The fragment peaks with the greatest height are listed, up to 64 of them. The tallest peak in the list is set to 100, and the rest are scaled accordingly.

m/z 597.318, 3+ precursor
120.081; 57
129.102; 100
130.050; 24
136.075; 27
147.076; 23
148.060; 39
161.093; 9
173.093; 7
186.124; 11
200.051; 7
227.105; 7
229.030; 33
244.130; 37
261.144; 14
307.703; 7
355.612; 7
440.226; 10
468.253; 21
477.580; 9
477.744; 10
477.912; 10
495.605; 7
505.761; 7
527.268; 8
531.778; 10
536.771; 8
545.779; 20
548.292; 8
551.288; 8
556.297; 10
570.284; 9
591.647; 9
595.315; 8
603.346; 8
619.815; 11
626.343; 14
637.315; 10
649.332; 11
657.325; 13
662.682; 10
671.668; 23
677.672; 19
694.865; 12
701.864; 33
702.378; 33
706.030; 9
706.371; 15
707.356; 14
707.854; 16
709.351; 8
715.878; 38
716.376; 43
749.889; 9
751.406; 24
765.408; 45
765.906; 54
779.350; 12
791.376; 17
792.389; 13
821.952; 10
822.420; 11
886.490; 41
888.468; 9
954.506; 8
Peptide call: KYFSQHLPRC[Carbamidomethyl]LVIE, fairly confident
PTMs: carbamidomethylation on C10
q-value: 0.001
From protein: F-box/LRR-repeat protein 16 (FBXL16, Q8N461)
Residues: 466-479
Species: Homo sapiens
Stretches of unproven order: K1-Y2, F3-H6, P8-L11
Marked peaks:
120.081 immonium F
130.050 y1-H2O
136.075 immonium Y
148.060 y1
261.144 y2
591.647 parent-NH3^3
626.343 int. PRC[Carbamidomethyl]LV
707.356 b11-NH3^2
707.854 b11-NH3^2+i
715.878 b11^2
716.376 b11^2+i
749.889 y12^2
765.408 b12^2
765.906 b12^2+i
791.376 b6
821.952 b13^2
822.420 y13-H2O^2
886.490 y7

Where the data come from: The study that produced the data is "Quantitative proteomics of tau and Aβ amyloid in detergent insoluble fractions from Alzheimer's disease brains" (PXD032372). Species of origin: Homo sapiens. Experimental condition: material: frontal cortex; clinical group: Alzheimer's disease. Protease for the digest: Lys-N. The instrument was Orbitrap Eclipse, and the fragmentation method was HCD.